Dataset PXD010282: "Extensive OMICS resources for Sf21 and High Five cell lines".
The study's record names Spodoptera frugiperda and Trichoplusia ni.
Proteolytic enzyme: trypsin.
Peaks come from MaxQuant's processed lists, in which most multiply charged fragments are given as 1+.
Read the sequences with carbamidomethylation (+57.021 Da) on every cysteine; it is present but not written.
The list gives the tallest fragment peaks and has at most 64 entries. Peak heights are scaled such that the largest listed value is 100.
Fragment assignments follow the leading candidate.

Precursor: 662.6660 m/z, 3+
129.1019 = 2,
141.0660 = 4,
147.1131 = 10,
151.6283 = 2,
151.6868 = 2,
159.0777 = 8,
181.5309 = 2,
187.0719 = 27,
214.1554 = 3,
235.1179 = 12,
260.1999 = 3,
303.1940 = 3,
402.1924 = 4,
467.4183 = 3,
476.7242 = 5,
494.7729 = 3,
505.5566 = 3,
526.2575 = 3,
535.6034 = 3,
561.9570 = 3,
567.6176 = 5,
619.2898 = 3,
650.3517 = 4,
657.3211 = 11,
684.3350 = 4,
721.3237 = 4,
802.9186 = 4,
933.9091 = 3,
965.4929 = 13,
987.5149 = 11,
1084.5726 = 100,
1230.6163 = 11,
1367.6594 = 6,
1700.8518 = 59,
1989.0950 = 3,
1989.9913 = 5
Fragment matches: 147.11: y1, 260.20: y2, 650.35: y5, 965.49: y8, 1230.62: y10, 1367.66: y11, 684.34: y11²⁺, 1700.85: y14, 187.07: b2, 619.29: b11²⁺, 129.10: y1-H2O, 159.08: a2, 235.12: PH internal
ID: GEVPHVHHQTDVFDQIK (firm)
Modified residues: none | Explained intensity: 46% | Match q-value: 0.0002 | From protein: F-actin monooxygenase (LOC113503945, A0A7E5WP12) | Residues: 605-621 | Species: Trichoplusia ni | Residues the ladder does not order: G1-E2, P4-V6, H8-Q9, T10-D11, F13-Q15